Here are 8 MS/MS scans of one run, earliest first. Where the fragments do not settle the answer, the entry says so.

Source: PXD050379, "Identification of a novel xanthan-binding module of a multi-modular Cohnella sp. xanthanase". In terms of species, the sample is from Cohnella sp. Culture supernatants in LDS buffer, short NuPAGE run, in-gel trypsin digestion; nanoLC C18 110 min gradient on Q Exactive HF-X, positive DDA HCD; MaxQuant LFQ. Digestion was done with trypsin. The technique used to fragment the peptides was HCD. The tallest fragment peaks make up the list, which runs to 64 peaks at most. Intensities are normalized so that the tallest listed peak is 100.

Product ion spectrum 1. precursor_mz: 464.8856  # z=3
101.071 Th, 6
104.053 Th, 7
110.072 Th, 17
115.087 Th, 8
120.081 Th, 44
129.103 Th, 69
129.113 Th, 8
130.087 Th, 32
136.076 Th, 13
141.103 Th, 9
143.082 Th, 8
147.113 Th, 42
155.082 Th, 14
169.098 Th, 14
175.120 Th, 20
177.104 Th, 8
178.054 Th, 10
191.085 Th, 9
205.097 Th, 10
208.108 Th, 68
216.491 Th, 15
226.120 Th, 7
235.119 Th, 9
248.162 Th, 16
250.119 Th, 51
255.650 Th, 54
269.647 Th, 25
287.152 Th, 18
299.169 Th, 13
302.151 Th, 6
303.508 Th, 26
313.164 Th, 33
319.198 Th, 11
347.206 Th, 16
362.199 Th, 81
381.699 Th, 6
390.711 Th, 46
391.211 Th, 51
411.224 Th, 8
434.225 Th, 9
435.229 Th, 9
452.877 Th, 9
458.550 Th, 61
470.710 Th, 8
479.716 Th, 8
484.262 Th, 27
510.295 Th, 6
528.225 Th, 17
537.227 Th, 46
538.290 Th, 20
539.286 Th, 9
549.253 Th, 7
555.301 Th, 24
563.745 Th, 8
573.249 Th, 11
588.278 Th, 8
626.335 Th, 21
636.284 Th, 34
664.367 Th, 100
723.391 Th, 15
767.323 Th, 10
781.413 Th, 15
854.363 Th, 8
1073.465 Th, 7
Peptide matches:
- FRPHSMSDDATK via the M+1 peak, probability 99%
Theoretical neutral mass: 1390.6299 Da
Intensity explained: 40%
Bond coverage: 8 of 11
Precursor neutral mass: 1391.635 Da (M+1 peak)
Fragment ions:
mz,ion
104.05,immonium M
110.07,immonium H
120.08,immonium F
129.10,y1-H2O
129.11,immonium R
130.09,y1-NH3
147.11,y1
248.16,y2
269.65,b4^2+
287.15,b2-NH3
313.16,b5^2+
319.20,y3
434.23,y4
458.55,prec-H2O^3+
470.71,b8-H2O^2+
479.72,b8^2+
510.30,a4
528.23,b9-H2O^2+
537.23,b9^2+
538.29,b4
549.25,y5
563.75,b10-H2O^2+
636.28,y6
767.32,y7
854.36,y8

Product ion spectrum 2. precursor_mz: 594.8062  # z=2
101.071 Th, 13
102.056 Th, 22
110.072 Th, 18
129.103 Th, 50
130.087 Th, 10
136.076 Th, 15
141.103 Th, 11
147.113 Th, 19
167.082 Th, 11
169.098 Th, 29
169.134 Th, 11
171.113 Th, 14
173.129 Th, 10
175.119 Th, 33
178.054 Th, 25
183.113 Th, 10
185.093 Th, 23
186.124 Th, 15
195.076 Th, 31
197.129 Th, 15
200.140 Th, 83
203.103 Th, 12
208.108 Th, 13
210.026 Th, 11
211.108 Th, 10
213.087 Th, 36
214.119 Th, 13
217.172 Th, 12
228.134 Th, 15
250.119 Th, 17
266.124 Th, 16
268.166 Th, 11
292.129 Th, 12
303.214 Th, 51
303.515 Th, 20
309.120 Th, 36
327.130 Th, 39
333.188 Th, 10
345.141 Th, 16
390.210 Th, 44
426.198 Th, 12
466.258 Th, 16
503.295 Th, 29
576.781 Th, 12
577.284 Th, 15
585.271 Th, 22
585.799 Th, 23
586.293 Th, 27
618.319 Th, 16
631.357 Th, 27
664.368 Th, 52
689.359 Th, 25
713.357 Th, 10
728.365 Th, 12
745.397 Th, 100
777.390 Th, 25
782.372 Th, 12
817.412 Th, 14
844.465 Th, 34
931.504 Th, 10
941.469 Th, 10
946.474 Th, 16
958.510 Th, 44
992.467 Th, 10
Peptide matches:
- [Acetyl]-STNVNQLGSAR, probability 85%
Theoretical neutral mass: 1187.5895 Da
Error: +7.0 ppm
Intensity explained: 38%
Bond coverage: 8 of 10
Precursor neutral mass: 1187.598 Da
Fragment ions:
mz,ion
101.07,immonium Q
102.06,a1
175.12,y1
203.10,a2
213.09,b2-H2O
327.13,b3-H2O
333.19,y3
345.14,b3
390.21,y4
426.20,b4-H2O
503.30,y5
585.80,prec-H2O^2+
586.29,prec-NH3^2+
631.36,y6
728.37,y7-NH3
745.40,y7
782.37,b7-NH3
844.47,y8
958.51,y9

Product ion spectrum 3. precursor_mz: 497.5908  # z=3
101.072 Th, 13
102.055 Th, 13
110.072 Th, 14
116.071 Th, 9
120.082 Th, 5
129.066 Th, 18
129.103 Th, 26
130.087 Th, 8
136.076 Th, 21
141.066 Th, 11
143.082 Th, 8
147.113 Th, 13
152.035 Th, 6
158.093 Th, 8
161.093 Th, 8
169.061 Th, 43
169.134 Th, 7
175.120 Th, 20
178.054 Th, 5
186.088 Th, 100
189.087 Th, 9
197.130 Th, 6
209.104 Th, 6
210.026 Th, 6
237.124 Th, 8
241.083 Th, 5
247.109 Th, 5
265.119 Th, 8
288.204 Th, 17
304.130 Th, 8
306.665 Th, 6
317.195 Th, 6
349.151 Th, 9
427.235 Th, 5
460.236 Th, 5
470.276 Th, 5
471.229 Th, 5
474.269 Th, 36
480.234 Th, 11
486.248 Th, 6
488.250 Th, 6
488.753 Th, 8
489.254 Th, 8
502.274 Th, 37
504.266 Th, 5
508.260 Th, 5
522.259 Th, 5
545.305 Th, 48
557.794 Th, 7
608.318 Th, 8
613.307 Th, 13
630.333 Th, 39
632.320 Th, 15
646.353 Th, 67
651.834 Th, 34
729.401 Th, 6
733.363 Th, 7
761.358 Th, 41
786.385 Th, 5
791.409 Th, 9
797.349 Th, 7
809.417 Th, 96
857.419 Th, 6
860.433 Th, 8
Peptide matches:
- ERFAQEVQGQAAR via the M+1 peak, probability 99%
Theoretical neutral mass: 1488.7433 Da
Intensity explained: 24%
Bond coverage: 7 of 12
Precursor neutral mass: 1489.751 Da (M+1 peak)
Fragment ions:
mz,ion
101.07,immonium Q
102.06,a1
120.08,immonium F
158.09,y1-NH3
175.12,y1
317.20,y3
486.25,b4-H2O
502.27,y5
504.27,b4
613.31,y6-NH3
630.33,y6
632.32,b5
729.40,y7
733.36,a6
761.36,b6
860.43,b7

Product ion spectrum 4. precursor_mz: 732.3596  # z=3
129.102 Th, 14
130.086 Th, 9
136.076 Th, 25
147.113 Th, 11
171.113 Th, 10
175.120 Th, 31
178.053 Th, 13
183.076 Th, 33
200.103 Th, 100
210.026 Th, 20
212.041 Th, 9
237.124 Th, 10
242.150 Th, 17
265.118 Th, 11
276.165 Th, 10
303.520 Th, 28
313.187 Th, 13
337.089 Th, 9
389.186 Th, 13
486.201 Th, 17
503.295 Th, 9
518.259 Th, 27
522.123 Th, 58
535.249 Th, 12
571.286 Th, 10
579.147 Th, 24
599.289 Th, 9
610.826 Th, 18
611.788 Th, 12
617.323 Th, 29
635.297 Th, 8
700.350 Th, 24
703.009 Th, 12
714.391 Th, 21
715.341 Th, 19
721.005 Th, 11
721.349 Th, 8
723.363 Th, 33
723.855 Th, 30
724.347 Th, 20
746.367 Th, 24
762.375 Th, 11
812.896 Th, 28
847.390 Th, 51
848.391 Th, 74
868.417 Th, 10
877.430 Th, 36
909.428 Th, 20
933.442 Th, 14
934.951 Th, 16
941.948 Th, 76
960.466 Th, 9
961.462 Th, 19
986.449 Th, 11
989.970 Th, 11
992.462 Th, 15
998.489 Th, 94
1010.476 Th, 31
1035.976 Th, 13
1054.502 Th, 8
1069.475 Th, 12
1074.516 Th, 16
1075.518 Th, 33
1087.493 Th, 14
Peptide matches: not identified
Precursor neutral mass: 2194.057 Da

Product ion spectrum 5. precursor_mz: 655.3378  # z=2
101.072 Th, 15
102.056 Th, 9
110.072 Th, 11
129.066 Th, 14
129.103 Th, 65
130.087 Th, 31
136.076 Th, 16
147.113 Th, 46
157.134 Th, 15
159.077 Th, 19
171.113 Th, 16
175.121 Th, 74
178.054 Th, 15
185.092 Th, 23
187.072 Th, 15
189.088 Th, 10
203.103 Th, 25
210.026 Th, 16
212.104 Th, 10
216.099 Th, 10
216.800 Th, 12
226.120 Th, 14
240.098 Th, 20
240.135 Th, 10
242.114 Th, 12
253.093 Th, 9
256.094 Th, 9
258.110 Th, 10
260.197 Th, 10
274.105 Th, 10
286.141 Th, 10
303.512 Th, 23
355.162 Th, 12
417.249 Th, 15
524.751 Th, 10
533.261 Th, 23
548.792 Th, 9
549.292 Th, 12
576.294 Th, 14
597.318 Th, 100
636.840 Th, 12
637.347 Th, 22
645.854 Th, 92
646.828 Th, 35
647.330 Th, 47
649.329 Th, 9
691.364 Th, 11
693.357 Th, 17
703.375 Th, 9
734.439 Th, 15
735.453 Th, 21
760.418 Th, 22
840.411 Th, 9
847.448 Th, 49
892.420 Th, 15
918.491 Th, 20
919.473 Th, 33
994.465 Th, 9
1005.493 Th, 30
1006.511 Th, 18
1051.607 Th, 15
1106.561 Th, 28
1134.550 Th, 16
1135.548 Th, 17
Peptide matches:
- DASVSRFEIER via the M+1 peak, probability 99%
Theoretical neutral mass: 1307.6470 Da
Intensity explained: 30%
Bond coverage: 7 of 10
Precursor neutral mass: 1308.661 Da (M+1 peak)
Fragment ions:
mz,ion
102.06,immonium E
159.08,a2
175.12,y1
187.07,b2
256.09,b3-H2O
274.11,b3
355.16,b4-H2O
417.25,y3
597.32,y10^2+
693.36,y5
892.42,b8
918.49,y7-H2O
919.47,y7-NH3
1005.49,b9
1134.55,b10
1135.55,b10 iso1

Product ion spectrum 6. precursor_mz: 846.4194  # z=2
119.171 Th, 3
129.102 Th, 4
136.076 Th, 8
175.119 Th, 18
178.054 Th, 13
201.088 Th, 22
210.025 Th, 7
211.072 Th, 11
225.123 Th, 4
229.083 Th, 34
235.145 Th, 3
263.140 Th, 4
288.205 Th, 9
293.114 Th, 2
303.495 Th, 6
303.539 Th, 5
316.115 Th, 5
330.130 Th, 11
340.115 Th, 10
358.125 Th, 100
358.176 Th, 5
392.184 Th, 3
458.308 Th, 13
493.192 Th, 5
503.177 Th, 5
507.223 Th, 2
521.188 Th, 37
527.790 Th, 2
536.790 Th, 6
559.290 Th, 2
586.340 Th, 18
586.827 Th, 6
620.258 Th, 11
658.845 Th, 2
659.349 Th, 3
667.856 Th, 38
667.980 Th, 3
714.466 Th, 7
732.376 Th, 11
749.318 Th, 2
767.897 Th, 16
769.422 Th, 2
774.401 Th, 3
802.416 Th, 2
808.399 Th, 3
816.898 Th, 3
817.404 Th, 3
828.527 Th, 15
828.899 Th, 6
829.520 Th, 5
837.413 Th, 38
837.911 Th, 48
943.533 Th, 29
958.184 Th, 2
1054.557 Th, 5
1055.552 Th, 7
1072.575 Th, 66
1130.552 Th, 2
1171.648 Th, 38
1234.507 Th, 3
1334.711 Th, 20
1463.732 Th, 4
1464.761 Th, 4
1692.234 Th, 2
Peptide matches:
- [Acetyl]-DAEYVEDNKQGLIR, probability 75%
Precursor neutral mass: 1690.824 Da
Fragment ions:
mz,ion
136.08,immonium Y
175.12,y1
201.09,a2
211.07,b2-H2O
229.08,b2
235.15,internal-YV-CO
263.14,internal-YV
288.21,y2
293.11,internal-EY
330.13,a3
340.12,b3-H2O
358.13,b3
392.18,internal-EYV
458.31,y4
493.19,a4
503.18,b4-H2O
521.19,b4
527.79,y9-H2O^2+
536.79,y9^2+
620.26,b5
658.85,y11-H2O^2+
659.35,y11-NH3^2+
667.86,y11^2+
714.47,y6
732.38,y12^2+
767.90,y13^2+
837.41,prec-H2O^2+
837.91,prec-NH3^2+
943.53,y8
1054.56,y9-H2O
1055.55,y9-NH3
1072.58,y9
1171.65,y10
1234.51,b10
1334.71,y11
1463.73,y12

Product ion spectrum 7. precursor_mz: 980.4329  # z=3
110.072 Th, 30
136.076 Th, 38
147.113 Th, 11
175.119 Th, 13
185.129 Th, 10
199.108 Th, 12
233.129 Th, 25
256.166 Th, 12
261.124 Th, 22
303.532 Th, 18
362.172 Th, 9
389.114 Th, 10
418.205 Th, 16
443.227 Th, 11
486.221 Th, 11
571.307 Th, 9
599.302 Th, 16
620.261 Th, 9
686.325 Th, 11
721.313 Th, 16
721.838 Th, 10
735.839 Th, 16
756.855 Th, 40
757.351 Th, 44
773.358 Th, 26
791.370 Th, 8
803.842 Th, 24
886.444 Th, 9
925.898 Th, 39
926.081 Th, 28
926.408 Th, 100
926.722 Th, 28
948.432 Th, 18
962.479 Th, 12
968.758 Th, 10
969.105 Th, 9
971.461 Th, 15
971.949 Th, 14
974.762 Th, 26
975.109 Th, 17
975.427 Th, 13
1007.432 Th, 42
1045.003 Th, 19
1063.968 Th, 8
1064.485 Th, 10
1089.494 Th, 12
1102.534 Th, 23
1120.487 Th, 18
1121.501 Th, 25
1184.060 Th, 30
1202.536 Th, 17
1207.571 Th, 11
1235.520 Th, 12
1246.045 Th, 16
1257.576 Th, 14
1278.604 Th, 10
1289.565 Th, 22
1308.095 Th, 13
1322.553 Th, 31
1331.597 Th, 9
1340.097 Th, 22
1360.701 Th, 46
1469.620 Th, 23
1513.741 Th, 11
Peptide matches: no reliable match
Precursor neutral mass: 2938.277 Da

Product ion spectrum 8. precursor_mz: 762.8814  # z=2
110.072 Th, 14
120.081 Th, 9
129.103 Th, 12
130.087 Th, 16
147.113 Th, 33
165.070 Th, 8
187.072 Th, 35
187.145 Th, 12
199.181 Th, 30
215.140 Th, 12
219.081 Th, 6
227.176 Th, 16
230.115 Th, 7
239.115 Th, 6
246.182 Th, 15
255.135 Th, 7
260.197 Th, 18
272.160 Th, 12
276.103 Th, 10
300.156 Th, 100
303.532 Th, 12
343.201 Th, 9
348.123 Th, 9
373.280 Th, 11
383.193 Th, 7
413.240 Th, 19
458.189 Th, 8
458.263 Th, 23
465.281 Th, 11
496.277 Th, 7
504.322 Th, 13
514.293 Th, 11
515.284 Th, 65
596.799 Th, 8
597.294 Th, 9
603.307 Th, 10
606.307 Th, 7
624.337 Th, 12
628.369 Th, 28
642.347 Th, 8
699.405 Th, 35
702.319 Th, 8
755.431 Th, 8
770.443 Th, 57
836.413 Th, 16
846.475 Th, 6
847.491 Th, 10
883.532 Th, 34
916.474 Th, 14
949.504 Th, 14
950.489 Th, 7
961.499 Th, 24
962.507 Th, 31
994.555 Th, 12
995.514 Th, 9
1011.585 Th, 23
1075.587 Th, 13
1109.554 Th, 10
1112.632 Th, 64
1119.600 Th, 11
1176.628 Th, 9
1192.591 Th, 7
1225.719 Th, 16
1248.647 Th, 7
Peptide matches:
- SMEFIEALGEIER via the M+1 peak, probability 50%
Precursor neutral mass: 1523.748 Da (M+1 peak)
Fragment ions:
mz,ion
120.08,immonium F
219.08,b2
348.12,b3
515.28,y9^2+
603.31,y5
916.47,y8
1176.63,y10